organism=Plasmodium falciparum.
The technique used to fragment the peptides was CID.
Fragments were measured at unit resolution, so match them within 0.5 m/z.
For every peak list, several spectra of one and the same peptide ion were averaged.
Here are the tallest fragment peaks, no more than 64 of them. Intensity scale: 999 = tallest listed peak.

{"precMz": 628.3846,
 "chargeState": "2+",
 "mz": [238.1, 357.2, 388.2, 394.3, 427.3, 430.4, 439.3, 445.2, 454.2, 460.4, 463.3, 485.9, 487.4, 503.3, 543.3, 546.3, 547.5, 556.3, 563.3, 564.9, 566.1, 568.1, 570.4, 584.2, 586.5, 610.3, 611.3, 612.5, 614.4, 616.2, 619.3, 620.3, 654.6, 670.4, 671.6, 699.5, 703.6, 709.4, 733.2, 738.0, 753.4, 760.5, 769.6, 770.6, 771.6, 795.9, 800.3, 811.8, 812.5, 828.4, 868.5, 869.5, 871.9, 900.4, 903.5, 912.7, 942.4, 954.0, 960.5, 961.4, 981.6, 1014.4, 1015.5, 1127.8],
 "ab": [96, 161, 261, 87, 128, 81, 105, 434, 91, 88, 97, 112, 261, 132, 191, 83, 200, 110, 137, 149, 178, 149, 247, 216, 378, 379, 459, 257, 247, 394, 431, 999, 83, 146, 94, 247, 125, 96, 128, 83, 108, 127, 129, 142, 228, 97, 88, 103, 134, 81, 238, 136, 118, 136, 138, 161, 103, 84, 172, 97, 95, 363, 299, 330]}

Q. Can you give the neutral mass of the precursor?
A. Taking the proton mass 1.00728 off the m/z and then multiplying by 2 gives 1254.755 Da.

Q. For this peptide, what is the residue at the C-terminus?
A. Lysine [K].

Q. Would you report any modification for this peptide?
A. Negative.

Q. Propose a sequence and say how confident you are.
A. KIDEALVVLQK
Match confidence: firm, 99%
Competing matches: none in contention

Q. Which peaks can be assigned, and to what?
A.
357.2  b3
388.2  y3
487.4  y4
586.5  y5
619.3  parent-H2O++
620.3  parent-NH3++
670.4  b6
699.5  y6
769.6  b7
770.6  y7
868.5  b8
869.5  b8 isotope
981.6  b9
1014.4  y9
1015.5  y9 isotope
1127.8  y10

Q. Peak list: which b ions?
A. b3, b6, b7, b8 and b9.